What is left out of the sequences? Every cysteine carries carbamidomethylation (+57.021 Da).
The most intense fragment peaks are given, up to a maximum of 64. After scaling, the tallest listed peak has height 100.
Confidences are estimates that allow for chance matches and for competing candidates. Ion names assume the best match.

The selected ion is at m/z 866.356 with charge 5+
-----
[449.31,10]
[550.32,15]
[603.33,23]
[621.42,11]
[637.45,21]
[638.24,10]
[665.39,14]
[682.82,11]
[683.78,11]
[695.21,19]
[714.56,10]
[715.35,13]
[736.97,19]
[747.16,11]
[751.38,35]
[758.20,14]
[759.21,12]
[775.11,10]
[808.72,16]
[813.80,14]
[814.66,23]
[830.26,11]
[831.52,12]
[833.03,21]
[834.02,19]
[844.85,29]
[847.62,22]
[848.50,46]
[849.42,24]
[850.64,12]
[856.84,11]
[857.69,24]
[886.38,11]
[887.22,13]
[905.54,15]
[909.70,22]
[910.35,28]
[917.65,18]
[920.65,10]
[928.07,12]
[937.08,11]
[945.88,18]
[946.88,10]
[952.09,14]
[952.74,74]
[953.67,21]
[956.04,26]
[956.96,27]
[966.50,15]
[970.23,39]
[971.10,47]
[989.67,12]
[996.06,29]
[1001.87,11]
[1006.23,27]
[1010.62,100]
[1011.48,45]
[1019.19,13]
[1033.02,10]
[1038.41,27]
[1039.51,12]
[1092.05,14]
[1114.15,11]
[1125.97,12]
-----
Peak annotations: 449.31 y4; 550.32 y5; 621.42 y6; 736.97 b13++; 751.38 b21+++; 758.20 y7; 952.74 y26+++
Peptide matches:
  CECGPGGHVTCQEGAACGPHEECRLEDGVQACHATGCGR as its M+1 isotope	fairly high, 90%
Molecular formula: C166H260N60O63S7 | Theoretical neutral mass: 4325.7031 Da | Protein match: IgGFc-binding protein (FCGBP, Q9Y6R7) | Position in protein: 4817-4855 | Organism: Homo sapiens | Neutral mass: 4326.744 Da (M+1 peak) | Stretches of unproven order: C1-E13, G14-E21, E22-C32, G36-R39

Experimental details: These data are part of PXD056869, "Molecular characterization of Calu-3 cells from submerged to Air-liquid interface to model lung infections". The sample analysed here came from Homo sapiens. Experimental condition: strain: Calu-3; material: lung epithelial cells. Cleavage enzyme: trypsin. Instrument: LTQ Orbitrap Velos, CID. Low-resolution MS/MS; allow 0.5 m/z on fragment masses.